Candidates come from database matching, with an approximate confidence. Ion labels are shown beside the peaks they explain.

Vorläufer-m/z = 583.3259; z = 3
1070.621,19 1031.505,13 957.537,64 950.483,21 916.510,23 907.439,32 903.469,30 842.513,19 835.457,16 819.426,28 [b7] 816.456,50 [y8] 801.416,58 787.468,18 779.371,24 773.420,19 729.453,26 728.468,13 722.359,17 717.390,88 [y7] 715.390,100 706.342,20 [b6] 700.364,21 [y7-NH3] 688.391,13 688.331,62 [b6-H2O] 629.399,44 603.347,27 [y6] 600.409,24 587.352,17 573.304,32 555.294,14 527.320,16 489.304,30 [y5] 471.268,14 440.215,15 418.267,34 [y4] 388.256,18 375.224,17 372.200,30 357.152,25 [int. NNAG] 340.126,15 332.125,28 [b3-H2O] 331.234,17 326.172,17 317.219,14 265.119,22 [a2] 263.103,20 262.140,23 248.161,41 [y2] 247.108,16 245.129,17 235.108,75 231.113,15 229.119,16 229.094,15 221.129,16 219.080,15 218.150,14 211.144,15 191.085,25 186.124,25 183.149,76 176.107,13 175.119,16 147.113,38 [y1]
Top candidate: EYGKIDILVNNAGITK
Estimated confidence: 99%
Competing matches: n/a
Modifications: none
Elemental formula: C78H130N20O25
Intensity explained: 29%
Source protein: 3-oxoacyl-[acyl-carrier-protein] reductase (fabG, D5RE93)
Residues whose order the peaks leave open: E1-D6, G13-I14

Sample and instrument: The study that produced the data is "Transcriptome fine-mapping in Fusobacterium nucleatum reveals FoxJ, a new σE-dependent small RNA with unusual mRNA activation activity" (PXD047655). Material from Fusobacterium nucleatum subsp. nucleatum ATCC 23726 was analysed. The sample: strain: ATCC 23726; material: cells; genome: NZ_CP028109.1. Protein digestion was performed with trypsin. Acquired on Orbitrap Fusion with HCD.